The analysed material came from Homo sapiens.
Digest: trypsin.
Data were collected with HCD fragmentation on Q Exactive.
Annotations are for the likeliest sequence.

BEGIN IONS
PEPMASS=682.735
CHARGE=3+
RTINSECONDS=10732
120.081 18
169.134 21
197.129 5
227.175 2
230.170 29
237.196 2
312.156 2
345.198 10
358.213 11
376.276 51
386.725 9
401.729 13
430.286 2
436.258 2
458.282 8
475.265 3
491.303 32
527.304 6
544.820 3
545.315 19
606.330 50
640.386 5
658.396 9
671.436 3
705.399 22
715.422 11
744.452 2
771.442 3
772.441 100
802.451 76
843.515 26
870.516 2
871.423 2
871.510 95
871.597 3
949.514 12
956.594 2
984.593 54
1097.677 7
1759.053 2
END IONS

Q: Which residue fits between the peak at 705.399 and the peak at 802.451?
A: A residue mass of 97.053, that of proline (P), matches the observed gap of 97.052.

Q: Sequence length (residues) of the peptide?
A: Length: 15 residues.

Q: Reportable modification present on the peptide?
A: Yes (a TMT 6/10/11-plex tag on the N-terminus and a TMT 6/10/11-plex tag on K15).

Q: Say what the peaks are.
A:
376.28	y1
491.30	y2
606.33	y3
705.40	y4
802.45	y5
401.73	y5 2+
949.51	y6
475.27	y6 2+
345.20	b1
458.28	b2
545.32	b3
658.40	b4
715.42	b5
772.44	b6
871.51	b7
984.59	b8
1097.68	b9
527.30	b3-H2O
640.39	b4-H2O
430.29	a2
744.45	a6
843.52	a7
956.59	a8
169.13	int. PV-CO
197.13	int. PV
227.18	int. LL
312.16	int. PVD
358.21	int. LFP
120.08	imm. F
230.17	intact tag

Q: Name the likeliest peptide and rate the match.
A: [+229.1629]-DLSLGGVLLFPVDDK[+229.1629]
Confidence in the match: 0.99

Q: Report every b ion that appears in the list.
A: b1, b2, b3, b4, b5, b6, b7, b8 and b9.

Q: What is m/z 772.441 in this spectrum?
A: That peak, m/z 772.441, is b6: the first 6 residues (DLSLGG), charge 1+.